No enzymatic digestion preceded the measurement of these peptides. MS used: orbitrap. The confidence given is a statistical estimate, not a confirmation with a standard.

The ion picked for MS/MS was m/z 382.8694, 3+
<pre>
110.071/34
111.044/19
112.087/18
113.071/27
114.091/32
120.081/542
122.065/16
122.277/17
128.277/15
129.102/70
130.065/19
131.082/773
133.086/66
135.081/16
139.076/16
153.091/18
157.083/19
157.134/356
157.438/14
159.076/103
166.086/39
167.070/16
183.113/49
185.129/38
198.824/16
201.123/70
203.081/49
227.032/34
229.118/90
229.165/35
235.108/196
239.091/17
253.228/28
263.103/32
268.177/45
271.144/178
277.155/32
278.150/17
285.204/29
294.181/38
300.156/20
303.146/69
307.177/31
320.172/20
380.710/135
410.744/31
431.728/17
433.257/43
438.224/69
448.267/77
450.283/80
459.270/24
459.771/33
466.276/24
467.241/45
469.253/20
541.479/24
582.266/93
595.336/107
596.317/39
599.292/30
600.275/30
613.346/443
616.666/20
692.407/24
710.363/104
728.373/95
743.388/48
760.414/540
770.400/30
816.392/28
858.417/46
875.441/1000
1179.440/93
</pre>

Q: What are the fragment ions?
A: 166.09 is y1, 294.18 is y2, 450.28 is y3, 613.35 is y4, 307.18 is y4^2, 760.41 is y5, 380.71 is y5^2, 875.44 is y6, 438.22 is y6^2, 159.08 is b2, 277.16 is y2-17, 433.26 is y3-17, 595.34 is y4-18, 596.32 is y4-17, 743.39 is y5-17, 858.42 is y6-17, 131.08 is a2, 157.13 is internal-AI-28, 185.13 is internal-AI, 201.12 is internal-ID-28, 229.12 is internal-ID, 235.11 is internal-DF-28, 263.10 is internal-DF, 285.20 is internal-RK, 300.16 is internal-AID, 320.17 is internal-YR, 448.27 is internal-YRK, 467.24 is internal-FYR, 582.27 is internal-DFYR, 112.09 is imm. R-17, 120.08 is imm. F

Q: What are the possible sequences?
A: SAIDFYRKF
ID confidence: 99%

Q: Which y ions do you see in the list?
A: y1, y2, y3, y4, y5 and y6.

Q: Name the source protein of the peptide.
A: N-alpha-acetyltransferase 50 (NAA50, Q9GZZ1), residues 119 to 127.